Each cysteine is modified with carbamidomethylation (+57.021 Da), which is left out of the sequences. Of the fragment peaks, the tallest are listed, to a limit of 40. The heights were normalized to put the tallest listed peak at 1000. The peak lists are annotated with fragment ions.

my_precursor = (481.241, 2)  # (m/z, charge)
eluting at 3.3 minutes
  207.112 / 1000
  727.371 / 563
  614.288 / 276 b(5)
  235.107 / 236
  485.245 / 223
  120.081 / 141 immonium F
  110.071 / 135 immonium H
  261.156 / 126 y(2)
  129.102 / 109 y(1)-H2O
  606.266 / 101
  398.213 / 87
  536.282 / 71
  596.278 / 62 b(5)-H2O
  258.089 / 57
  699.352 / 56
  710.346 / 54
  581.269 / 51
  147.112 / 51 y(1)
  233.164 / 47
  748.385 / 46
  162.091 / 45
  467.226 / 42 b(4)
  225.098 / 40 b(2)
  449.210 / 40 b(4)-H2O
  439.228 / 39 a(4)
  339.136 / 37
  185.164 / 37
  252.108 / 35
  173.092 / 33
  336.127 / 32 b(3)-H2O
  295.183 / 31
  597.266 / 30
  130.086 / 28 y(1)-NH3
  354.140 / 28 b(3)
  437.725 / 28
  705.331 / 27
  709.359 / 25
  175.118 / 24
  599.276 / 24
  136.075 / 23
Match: HSELFSNK
Probability correct: 0.98
Mods: none | Theoretical neutral mass: 960.4665 Da | Explained intensity: 28% | Precursor neutral mass: 960.467 Da | Residues whose order the peaks leave open: H1-S2

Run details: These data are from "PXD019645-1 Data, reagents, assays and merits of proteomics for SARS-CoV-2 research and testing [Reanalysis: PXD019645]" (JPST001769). Cell line proteomes, likely fractionated for deep coverage and in part stable isotope labelled; LC-MS/MS on Orbitrap Fusion Lumos; reprocessed with MaxQuant. The enzyme used for digestion was trypsin. MS used: Orbitrap Fusion Lumos.